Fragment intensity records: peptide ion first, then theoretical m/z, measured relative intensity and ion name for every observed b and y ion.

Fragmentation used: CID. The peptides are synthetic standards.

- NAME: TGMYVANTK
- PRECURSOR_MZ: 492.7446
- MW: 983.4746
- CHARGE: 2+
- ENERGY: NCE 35
# ProductMz|Height|annotation
147.113|2|y1
159.076|6|b2
217.124|1|y4^2+
248.160|4|y2
266.658|2|y5^2+
290.117|24|b3
348.190|2|y6^2+
362.203|13|y3
413.710|41|y7^2+
433.241|54|y4
442.221|6|y8^2+
453.180|29|b4
532.309|64|y5
552.249|23|b5
623.286|7|b6
695.372|100|y6
737.329|4|b7
826.413|22|y7
838.376|5|b8
883.434|5|y8
END

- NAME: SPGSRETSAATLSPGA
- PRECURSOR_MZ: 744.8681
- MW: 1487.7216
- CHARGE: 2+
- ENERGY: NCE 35
# ProductMz|Height|annotation
331.161|49|y4
444.245|7|y5
523.249|4|b11^2+
545.293|3|y6
579.791|2|b12^2+
614.289|4|b6
616.330|3|y7
652.826|1|y14^2+
671.833|1|b14^2+
687.367|3|y8
700.344|2|b15^2+
701.352|2|y15^2+
715.337|3|b7
802.369|2|b8
873.406|7|b9
875.447|1|y10
944.443|10|b10
1045.491|12|b11
1158.575|100|b12
1160.591|4|y12
END

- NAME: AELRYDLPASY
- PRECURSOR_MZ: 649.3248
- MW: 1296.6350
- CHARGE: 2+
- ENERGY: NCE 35
# ProductMz|Height|annotation
269.113|15|y2
437.203|80|y4
470.272|3|b4
479.753|6|b8^2+
515.272|7|b9^2+
550.287|24|y5
558.788|68|b10^2+
633.336|2|b5
748.362|7|b6
828.377|2|y7
861.446|100|b7
1029.536|22|b9
1097.563|1|y9
1116.568|7|b10
END

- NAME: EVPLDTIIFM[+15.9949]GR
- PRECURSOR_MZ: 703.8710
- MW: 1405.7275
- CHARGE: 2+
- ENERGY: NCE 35
# ProductMz|Height|annotation
326.171|2|b3
379.176|2|y3
526.244|11|y4
589.816|100|y10^2+
639.328|13|y5
655.330|1|b6
752.412|5|y6
768.414|3|b7
853.460|4|y7
881.498|4|b8
968.487|3|y8
1028.566|1|b9
1178.624|7|y10
END

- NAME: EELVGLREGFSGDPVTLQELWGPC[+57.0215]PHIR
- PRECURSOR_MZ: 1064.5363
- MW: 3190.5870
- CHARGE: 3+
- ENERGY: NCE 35
# ProductMz|Height|annotation
372.177|2|b3
390.203|4|y6^2+
418.713|1|y7^2+
425.262|3|y3
511.753|7|y8^2+
522.315|14|y4
528.266|2|b5
609.312|3|b11^2+
632.816|3|y10^2+
682.345|4|y5
695.336|2|b13^2+
696.846|6|y11^2+
743.862|4|b14^2+
753.388|6|y12^2+
779.398|41|y6
793.396|4|b15^2+
797.452|5|b7
803.912|4|y13^2+
836.420|100|y7
900.462|3|b17^2+
901.972|47|y15^2+
926.494|6|b8
959.486|4|y16^2+
964.492|7|b18^2+
983.516|4|b9
1022.499|53|y8
1029.013|31|b19^2+
1031.512|8|y18^2+
1085.555|4|b20^2+
1130.584|6|b10
1133.557|4|y20^2+
1135.583|15|y9
1178.595|26|b21^2+
1198.079|8|y21^2+
1207.105|17|b22^2+
1217.616|3|b11
1255.632|4|b23^2+
1264.625|13|y10
1274.638|2|b12
1276.129|3|y22^2+
1332.671|2|y23^2+
1335.647|8|b24^2+
1361.182|9|y24^2+
1384.173|2|b25^2+
1389.664|37|b13
1392.684|12|y11
1410.716|2|y25^2+
1452.703|13|b26^2+
1467.258|3|y26^2+
1505.768|4|y12
1509.245|3|b27^2+
1585.786|12|b15
1606.816|3|y13
1686.833|1|b16
1799.917|5|b17
1802.937|3|y15
END

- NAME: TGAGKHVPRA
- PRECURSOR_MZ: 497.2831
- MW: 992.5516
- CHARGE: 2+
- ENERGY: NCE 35
# ProductMz|Height|annotation
230.114|2|b3
246.156|3|y2
287.135|12|b4
290.172|6|y5^2+
326.182|4|b7^2+
343.209|53|y3
354.219|1|y6^2+
374.709|2|b8^2+
382.730|4|y7^2+
415.230|32|b5
418.248|21|y8^2+
442.277|37|y4
446.759|12|y9^2+
452.759|13|b9^2+
579.336|100|y5
651.357|24|b7
707.431|5|y6
764.453|4|y7
END

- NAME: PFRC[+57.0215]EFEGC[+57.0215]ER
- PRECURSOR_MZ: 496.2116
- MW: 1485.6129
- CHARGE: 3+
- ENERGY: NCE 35
# ProductMz|Height|annotation
175.119|9|y1
201.118|2|b3^2+
232.600|2|y3^2+
245.128|3|b2
261.110|3|y4^2+
281.134|5|b4^2+
304.162|8|y2
345.655|30|b5^2+
399.166|4|y6^2+
401.230|7|b3
419.189|46|b6^2+
464.192|19|y3
483.711|42|b7^2+
512.221|9|b8^2+
521.214|100|y4
543.703|3|y8^2+
561.260|3|b4
592.237|3|b9^2+
621.753|45|y9^2+
650.256|48|y5
656.758|8|b10^2+
690.303|17|b5
695.287|84|y10^2+
797.325|12|y6
837.371|10|b6
966.414|3|b7
END

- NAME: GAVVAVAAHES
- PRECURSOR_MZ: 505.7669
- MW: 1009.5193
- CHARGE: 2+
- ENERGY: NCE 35
# ProductMz|Height|annotation
228.134|23|b3
235.092|15|y2
327.203|31|b4
372.151|62|y3
398.240|54|b5
441.738|15|y9^2+
443.188|77|y4
453.246|23|b10^2+
497.308|100|b6
514.226|69|y5
568.345|77|b7
613.294|77|y6
639.382|69|b8
684.331|69|y7
776.441|69|b9
783.400|38|y8
905.484|23|b10
END

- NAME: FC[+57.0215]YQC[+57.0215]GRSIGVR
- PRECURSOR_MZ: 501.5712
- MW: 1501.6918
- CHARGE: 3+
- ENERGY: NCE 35
# ProductMz|Height|annotation
308.106|11|b2
331.209|1|y3
372.727|3|y7^2+
452.743|6|y8^2+
471.170|2|b3
486.694|2|b7^2+
516.772|7|y9^2+
531.325|1|y5
598.304|100|y10^2+
599.228|26|b4
678.319|18|y11^2+
END